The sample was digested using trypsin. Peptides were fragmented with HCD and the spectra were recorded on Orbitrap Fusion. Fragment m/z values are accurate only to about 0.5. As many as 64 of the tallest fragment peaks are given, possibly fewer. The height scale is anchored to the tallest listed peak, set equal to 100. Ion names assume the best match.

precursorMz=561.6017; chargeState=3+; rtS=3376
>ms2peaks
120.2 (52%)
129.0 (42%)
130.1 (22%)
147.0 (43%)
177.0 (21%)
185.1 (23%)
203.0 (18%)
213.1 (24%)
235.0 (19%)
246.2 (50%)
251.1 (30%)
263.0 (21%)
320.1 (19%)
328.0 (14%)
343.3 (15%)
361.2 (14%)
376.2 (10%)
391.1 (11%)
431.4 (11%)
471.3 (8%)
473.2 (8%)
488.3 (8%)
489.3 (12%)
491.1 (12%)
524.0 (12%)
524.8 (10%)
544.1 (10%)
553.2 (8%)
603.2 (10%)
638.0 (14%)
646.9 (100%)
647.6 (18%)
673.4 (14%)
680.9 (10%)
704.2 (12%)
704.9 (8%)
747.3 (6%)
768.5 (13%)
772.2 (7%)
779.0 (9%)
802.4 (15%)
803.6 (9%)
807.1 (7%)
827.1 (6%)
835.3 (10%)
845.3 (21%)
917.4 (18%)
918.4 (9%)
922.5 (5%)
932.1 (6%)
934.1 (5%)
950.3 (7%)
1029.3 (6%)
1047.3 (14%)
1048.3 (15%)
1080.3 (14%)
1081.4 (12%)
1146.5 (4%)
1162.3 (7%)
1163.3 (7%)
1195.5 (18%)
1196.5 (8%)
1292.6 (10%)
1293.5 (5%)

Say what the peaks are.
- y1, 147.0
- y2, 246.2
- y3, 361.2
- y4, 489.3
- y6, 673.4
- y7, 802.4
- y8, 917.4
- y10, 1195.5
- y11, 1292.6
- y11++, 646.9
- y12++, 704.2
- b2, 129.0
- b4, 391.1
- b5, 488.3
- b6, 603.2
- y4-H2O, 471.3
- immonium F, 120.2
- y7 M+1, 803.6
- y8 M+1, 918.4
- y10 M+1, 1196.5
- y11 M+1, 1293.5

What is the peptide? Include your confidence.
AGFDPDYDEALKDVK (0.99)

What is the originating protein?
DNA mismatch repair protein (msh6.L, Q5FWN5), residues 911 to 925 (other genes whose proteins hold it: 1).

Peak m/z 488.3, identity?
m/z 488.3: b5, the first 5 residues (AGFDP), charge 1+.

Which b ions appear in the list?
b2, b4, b5 and b6.